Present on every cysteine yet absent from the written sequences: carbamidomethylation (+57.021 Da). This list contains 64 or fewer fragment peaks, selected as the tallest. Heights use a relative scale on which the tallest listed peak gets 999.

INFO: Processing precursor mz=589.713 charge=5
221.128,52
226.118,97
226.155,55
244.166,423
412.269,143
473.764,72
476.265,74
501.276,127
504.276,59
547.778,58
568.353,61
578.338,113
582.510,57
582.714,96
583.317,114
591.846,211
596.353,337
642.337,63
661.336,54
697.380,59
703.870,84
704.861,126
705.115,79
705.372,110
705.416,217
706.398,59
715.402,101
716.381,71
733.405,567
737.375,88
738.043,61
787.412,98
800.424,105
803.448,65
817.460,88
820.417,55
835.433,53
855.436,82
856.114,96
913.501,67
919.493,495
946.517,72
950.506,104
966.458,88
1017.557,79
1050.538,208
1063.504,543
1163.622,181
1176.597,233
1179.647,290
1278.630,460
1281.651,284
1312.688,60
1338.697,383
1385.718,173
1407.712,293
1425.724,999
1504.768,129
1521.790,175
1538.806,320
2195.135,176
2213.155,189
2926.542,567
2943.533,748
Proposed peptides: {"RLAAPSHWMLDKLSGTYAPRPSAGPHK": "95%"}
Intensity explained: 55%
Bond coverage: 14 of 26
Neutral mass: 2943.529 Da
Peak identities: 946.517 (y9), 473.764 (y9++), 1017.557 (y10), 1281.651 (y12), 1338.697 (y13), 1425.724 (y14), 1538.806 (y15), 738.043 (y20+++), 412.269 (b4), 596.353 (b6), 733.405 (b7), 919.493 (b8), 1050.538 (b9), 1163.622 (b10), 1278.630 (b11), 703.870 (b12++), 855.436 (b24+++), 661.336 (y13-NH3++), 1407.712 (y14-H2O), 704.861 (y14-NH3++), 1521.790 (y15-NH3), 2195.135 (y20-NH3), 1385.718 (y26-H2O++), 578.338 (b6-H2O), 715.402 (b7-H2O), 716.381 (b7-NH3), 568.353 (a6), 705.416 (a7), 226.118 (int(AGP))

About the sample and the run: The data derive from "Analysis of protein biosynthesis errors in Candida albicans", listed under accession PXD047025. The analysed material came from Candida albicans. The sample: strain: T0; genotype: wild type; material: cells; medium: YPD; time: exponential phase (OD 1.0-1.5). For digestion, trypsin was used. Acquisition instrument: Q Exactive.